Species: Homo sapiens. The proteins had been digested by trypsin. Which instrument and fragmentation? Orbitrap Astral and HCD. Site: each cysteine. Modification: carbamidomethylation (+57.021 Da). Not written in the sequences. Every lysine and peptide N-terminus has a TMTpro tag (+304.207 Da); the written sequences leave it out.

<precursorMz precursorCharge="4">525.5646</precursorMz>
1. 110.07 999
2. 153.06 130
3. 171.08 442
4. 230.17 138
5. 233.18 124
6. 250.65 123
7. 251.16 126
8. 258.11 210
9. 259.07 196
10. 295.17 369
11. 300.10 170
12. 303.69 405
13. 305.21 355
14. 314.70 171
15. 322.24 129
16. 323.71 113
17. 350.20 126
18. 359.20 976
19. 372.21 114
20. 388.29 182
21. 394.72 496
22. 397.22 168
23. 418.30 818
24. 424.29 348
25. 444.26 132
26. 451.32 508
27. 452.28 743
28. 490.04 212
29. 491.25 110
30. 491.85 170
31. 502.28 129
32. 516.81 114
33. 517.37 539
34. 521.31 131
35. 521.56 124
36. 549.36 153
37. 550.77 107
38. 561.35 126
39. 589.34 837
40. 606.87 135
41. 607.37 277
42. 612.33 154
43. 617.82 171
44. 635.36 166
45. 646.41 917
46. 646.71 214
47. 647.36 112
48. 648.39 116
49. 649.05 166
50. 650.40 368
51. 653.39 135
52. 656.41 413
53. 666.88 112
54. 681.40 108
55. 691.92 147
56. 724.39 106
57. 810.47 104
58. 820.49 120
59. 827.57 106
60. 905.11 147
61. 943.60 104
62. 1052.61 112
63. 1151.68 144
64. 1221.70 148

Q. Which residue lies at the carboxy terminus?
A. Lysine, i.e. K.

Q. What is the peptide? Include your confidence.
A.
1. FHQAVDDVKK: 0.99

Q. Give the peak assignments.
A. y1 451.32, y3++ 491.85, y4++ 549.36, y5++ 606.87, y6++ 656.41, y7++ 691.92, b1 452.28, b2 589.34, b2++ 295.17, b3++ 359.20, b4++ 394.72, b5++ 444.26, b3-H2O++ 350.20, b7-NH3++ 550.77, a1 424.29, a2 561.35, p-NH3++++ 521.31, imm(H) 110.07, cleaved tag 305.21, p-NH3++++ isotope 521.56